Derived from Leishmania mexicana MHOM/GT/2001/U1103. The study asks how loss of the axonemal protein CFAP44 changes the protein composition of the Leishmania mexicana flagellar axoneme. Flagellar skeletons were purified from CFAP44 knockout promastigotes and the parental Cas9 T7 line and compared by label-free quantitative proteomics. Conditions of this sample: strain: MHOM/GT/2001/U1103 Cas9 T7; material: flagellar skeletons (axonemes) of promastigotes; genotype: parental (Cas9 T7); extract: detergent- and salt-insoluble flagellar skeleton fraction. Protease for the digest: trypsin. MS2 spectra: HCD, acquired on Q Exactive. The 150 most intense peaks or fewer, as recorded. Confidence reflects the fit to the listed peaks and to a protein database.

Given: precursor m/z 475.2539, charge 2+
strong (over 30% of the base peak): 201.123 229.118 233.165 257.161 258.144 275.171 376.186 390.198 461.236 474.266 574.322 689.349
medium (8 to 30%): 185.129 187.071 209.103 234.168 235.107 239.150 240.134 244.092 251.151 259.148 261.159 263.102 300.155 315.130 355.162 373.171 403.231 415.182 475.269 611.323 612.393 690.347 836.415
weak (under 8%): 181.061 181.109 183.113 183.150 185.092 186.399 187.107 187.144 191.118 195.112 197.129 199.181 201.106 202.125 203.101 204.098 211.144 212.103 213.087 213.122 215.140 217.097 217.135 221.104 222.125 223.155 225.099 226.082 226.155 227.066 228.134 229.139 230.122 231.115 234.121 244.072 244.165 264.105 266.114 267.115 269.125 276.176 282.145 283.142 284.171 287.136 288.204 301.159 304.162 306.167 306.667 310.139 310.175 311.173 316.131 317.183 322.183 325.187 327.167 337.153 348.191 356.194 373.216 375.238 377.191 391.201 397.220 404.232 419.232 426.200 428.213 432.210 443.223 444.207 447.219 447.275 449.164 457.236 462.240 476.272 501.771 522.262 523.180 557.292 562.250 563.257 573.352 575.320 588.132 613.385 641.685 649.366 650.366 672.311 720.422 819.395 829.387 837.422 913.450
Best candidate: IFDLADQK - 0.99
Precursor error: +1.7 ppm
Intensity explained: 68%
Bond coverage: 6 of 7
Protein: Uncharacterized protein (LMXM_14_1430, E9APZ1)
Protein's organism: Leishmania mexicana
Precursor neutral mass: 948.493 Da
Labelled peaks: 185.129 int LA, 187.071 int AD, 201.123 int DL-CO, 202.125 int DL-CO iso1, 229.118 int DL, 230.122 int DL iso1, 233.165 a2, 234.168 a2 iso1, 235.107 int FD-CO, 244.092 int DQ, 257.161 y2-H2O, 258.144 y2-NH3, 259.148 y2-NH3 iso1, 261.159 b2, 263.102 int FD, 264.105 int FD iso1, 275.171 y2, 276.176 y2 iso1, 300.155 int DLA, 301.159 int DLA iso1, 315.130 int ADQ, 316.131 int ADQ iso1, 348.191 a3, 373.171 y3-NH3, 376.186 b3, 377.191 b3 iso1, 390.198 y3, 391.201 y3 iso1, 415.182 int DLAD, 428.213 int LADQ, 443.223 y4-H2O, 444.207 y4-NH3, 461.236 y4, 462.240 y4 iso1, 557.292 y5-NH3, 574.322 y5, 575.320 y5 iso1, 689.349 y6, 690.347 y6 iso1, 819.395 y7-NH3, 836.415 y7, 837.422 y7 iso1